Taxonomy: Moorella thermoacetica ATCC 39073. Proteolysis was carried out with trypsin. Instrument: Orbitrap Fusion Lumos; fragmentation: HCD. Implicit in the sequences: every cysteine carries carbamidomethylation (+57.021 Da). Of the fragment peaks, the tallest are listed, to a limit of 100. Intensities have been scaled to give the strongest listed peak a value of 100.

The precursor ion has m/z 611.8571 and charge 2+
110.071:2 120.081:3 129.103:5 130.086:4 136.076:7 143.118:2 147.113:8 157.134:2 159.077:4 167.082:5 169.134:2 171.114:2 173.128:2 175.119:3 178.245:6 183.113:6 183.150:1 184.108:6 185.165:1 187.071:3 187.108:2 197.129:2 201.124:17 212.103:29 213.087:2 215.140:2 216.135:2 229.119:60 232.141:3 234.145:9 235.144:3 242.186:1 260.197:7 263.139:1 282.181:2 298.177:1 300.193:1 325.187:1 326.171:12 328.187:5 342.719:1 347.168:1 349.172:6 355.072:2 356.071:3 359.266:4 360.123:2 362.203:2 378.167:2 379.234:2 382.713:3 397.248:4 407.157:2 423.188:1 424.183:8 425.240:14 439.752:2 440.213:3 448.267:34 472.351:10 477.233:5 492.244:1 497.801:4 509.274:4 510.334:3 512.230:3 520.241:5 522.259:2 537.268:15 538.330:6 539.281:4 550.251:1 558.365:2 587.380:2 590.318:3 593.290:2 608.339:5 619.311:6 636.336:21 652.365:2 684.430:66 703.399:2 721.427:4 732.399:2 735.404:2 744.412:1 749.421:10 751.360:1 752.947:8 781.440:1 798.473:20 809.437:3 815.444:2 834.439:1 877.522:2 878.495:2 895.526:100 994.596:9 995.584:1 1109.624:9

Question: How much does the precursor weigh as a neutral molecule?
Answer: With 1.00728 as the proton mass, (m/z − 1.00728) × 2 = 1221.700 Da.

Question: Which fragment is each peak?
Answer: y_1 (147.11), y_2 (260.20), y_3 (359.27), y_4 (472.35), y_5 (587.38), y_6 (684.43), y_6^2 (342.72), y_7 (798.47), y_8 (895.53), y_8^2 (448.27), y_9 (994.60), y_9^2 (497.80), y_10 (1109.62), b_2 (229.12), b_3 (328.19), b_4 (425.24), b_5 (539.28), b_6 (636.34), b_7 (751.36), y_1-H2O (129.10), y_1-NH3 (130.09), y_2-H2O (242.19), y_7-NH3 (781.44), y_8-H2O (877.52), y_8-NH3 (878.50), y_8-NH3^2 (439.75), b_5-NH3 (522.26), b_6-NH3 (619.31), a_2 (201.12), a_3 (300.19), a_4 (397.25), a_6 (608.34), int VP-CO (169.13), int PN-CO (184.11), int VP (197.13), int PN (212.10), int PD (213.09), int PDL (326.17), int PNPD (424.18), int NPDL (440.21), int PNPDL (537.27)

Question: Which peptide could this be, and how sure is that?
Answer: IDVPNPDLVLK
Match confidence: very strong, 99%
Competing matches: none in contention

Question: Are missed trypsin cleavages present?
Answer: No.

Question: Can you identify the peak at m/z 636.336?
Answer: That peak, m/z 636.336, is b_6: the first 6 residues (IDVPNP), charge 1+.

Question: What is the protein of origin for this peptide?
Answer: Secretion protein HlyD (Moth_2328, Q2RG24), residues 373 to 383 (other genes whose proteins hold it: 1).

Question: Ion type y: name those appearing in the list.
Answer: y1, y2, y3, y4, y5, y6, y7, y8, y9 and y10.